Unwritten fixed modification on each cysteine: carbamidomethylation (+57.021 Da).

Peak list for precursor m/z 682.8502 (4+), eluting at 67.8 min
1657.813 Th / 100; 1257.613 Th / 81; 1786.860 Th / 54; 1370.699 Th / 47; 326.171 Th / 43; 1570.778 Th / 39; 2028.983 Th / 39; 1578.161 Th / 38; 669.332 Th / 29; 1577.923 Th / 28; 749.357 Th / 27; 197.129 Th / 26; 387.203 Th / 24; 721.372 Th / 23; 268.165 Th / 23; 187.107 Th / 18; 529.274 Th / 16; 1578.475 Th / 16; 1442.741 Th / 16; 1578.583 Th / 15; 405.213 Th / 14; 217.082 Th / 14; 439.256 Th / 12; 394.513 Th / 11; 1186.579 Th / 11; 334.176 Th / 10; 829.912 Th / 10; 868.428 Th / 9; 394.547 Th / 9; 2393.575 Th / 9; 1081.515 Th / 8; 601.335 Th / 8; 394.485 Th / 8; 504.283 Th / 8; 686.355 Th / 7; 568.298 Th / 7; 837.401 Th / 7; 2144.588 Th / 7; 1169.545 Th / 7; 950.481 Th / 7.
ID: VSVFAPVELESEALAETAAQPERER - 0.99
Mass error: +0.1 ppm | Matched intensity: 74% | Backbone bonds with an ion: 14 of 24 | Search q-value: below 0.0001 | Precursor neutral mass: 2727.372 Da
Fragment ions: 1657.81: y_15, 1257.61: y_11, 1786.86: y_16, 1370.70: y_12, 326.17: int PVE, 1570.78: y_14, 2028.98: y_18, 669.33: y_5-NH3, 197.13: int PV, 721.37: y_13++, 268.17: b_3-H2O, 187.11: b_2, 529.27: y_9++, 405.21: int SVFA, 217.08: int ES, 439.26: int PVEL, 1186.58: y_10, 334.18: int SVF, 868.43: y_7-NH3, 601.34: b_6, 504.28: b_5, 686.36: y_5, 568.30: int PVELE, 1169.55: y_10-NH3, 950.48: y_17++

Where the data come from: The sample comes from Schistosoma mansoni. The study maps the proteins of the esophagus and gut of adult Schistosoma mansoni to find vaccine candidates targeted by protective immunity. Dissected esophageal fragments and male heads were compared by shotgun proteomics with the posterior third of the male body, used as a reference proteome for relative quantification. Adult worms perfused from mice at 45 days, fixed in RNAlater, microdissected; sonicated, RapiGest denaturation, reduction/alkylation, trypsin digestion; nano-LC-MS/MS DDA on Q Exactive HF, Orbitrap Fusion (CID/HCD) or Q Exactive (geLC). Experimental condition: material: esophageal fragment; time: adult, 45 days after mouse infection. Peptides were generated by digestion with trypsin.